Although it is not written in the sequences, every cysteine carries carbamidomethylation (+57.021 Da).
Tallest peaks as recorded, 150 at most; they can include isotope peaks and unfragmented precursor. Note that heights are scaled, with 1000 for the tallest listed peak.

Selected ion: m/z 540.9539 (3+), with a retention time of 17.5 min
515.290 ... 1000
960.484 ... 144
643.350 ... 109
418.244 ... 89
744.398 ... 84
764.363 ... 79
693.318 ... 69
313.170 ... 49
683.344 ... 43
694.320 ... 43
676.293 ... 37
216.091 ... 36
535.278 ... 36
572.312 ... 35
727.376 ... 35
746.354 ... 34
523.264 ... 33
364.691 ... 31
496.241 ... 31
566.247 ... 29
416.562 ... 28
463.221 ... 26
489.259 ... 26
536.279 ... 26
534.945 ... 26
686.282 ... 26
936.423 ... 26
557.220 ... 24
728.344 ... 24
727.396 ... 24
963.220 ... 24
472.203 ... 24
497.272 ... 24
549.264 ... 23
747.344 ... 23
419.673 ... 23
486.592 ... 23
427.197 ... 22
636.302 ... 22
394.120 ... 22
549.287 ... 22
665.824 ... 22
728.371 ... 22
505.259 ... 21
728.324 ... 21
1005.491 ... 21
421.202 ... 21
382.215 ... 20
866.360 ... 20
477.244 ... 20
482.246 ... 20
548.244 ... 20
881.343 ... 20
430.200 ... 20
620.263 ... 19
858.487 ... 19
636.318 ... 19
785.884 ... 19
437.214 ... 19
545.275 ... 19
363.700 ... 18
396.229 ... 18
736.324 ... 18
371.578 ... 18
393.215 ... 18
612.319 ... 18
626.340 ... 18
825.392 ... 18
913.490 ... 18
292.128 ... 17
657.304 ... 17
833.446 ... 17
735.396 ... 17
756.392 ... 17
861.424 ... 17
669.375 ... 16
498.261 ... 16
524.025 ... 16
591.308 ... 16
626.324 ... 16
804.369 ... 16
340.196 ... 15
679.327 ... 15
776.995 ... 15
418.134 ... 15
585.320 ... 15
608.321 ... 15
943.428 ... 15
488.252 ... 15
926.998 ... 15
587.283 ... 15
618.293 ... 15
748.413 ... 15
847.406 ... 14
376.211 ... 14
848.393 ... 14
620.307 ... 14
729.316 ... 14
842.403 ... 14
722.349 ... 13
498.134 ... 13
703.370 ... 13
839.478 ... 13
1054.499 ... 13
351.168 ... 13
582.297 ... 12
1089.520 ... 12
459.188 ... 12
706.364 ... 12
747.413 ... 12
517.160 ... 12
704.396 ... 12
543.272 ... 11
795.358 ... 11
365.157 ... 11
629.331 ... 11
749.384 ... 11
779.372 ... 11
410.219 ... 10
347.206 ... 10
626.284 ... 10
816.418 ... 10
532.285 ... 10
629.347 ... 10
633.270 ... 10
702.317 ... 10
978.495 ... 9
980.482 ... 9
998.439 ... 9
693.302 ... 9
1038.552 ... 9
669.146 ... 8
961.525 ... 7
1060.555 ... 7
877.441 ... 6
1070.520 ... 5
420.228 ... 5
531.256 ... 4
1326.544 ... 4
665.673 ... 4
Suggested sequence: EKYQSGALTQPAATR
How sure: good
Elemental formula: C69H113N21O24
Monoisotopic mass: 1619.8267 Da
Bond coverage: 10 of 14
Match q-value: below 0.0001
Precursor neutral mass: 1619.840 Da
Order not shown by the fragments: E1-Y3, A13-R15
Explained peaks: 347.206: y3, 418.244: y4, 515.290: y5, 643.350: y6, 744.398: y7, 421.202: b3, 549.264: b4, 636.302: b5, 693.318: b6, 764.363: b7, 877.441: b8, 978.495: b9, 497.272: y5-H2O, 498.261: y5-NH3, 626.324: y6-NH3, 313.170: y6-H2O 2+, 727.376: y7-NH3, 363.700: y7-H2O 2+, 839.478: y8-H2O, 531.256: b4-H2O, 618.293: b5-H2O, 676.293: b6-NH3, 746.354: b7-H2O, 747.344: b7-NH3, 960.484: b9-H2O, 1089.520: b10-NH3, 545.275: b10-NH3 2+, 393.215: a3, 534.945: parent-H2O 3+, 535.278: parent-NH3 3+, 292.128: internal-YQ, 694.320: b6 isotope

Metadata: The sample was obtained from Flavobacterium johnsoniae. Recorded for this sample: medium: CYE medium. The proteins were cleaved with trypsin. Data were collected on timsTOF Pro.